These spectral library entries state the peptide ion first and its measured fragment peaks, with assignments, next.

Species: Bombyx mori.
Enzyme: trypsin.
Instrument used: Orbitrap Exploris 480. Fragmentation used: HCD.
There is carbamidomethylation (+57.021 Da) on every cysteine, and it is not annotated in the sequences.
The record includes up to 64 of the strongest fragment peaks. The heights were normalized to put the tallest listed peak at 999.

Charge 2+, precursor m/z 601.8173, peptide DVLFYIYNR
127.087 34
128.108 26
129.103 107
130.087 45
136.076 198 imm Y
142.087 39
147.113 95
151.051 44
155.082 36
158.093 45 y1-NH3
159.092 67
159.112 54
169.098 29
169.134 24
173.129 78
175.119 208 y1
183.150 22
185.093 21
185.165 24
187.108 999 a2
191.119 47
197.129 22
199.144 21
201.124 33
213.087 22
215.103 771 b2
227.177 21
228.280 22
233.166 227 int(LF-CO)
249.159 63 int(YI-CO)
261.161 125 int(LF)
272.137 90 y2-NH3
277.156 45 int(YI)
278.115 41 int(YN)
283.140 67
289.162 72 y2
311.139 64 int(FY)
315.205 30
328.188 242 b3
330.696 24
339.206 21
418.174 29
424.226 74 int(LFY)
435.202 91 y3-NH3
450.251 22
452.227 220 y3
475.255 31 b4
493.275 41
548.288 30 y4-NH3
565.311 303 y4
641.294 24
647.353 31
660.385 81
686.418 24
711.352 31 y5-NH3
728.374 844 y5
740.361 21
773.461 25
817.448 22
858.418 30 y6-NH3
875.444 721 y6
875.661 25
888.493 49
988.529 294 y7
Reliability: 0.99

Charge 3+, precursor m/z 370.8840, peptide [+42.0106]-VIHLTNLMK
129.103 857 y1-H2O
130.087 948 y1-NH3
147.113 999 y1
150.059 87
166.061 336
169.134 81
181.171 73
182.621 229
196.618 214 b3(2+)
200.140 227 int(NL-CO)
209.165 188
216.099 299 int(TN)
217.137 76
223.156 264 int(IH-CO)
227.176 299 a2
228.134 159 int(NL)
228.289 79
234.124 233
236.118 62
237.161 283 b2-H2O
238.161 63
251.151 688 int(IH)
255.172 105 b2
260.143 93 y2-H2O
278.154 711 y2
279.146 288
280.681 84
284.124 86
288.139 61
294.680 98 b5-H2O(2+)
303.687 97 b5(2+)
311.173 75 int(LTN-H2O)
329.183 335 int(LTN)
333.192 65
347.170 64
351.702 128 b6-H2O(2+)
355.072 141
360.705 75 b6(2+)
364.236 139 a3
374.218 73 b3-H2O
391.238 230 y3
392.231 979 b3
394.738 62
419.735 127 y7-H2O(2+)
420.229 192 y7-NH3(2+)
428.740 499 y7(2+)
466.241 119 int(HLTN)
485.282 74 y8(2+)
488.256 87 y4-NH3
505.295 320
506.308 102
561.313 97
562.318 101
579.327 216
588.353 193 b5-H2O
589.305 69 y5-NH3
606.336 468 y5
674.401 61
675.401 63
676.386 70
692.405 107
702.390 290 b6-H2O
719.413 309 y6
720.406 393 b6
Reliability: 0.85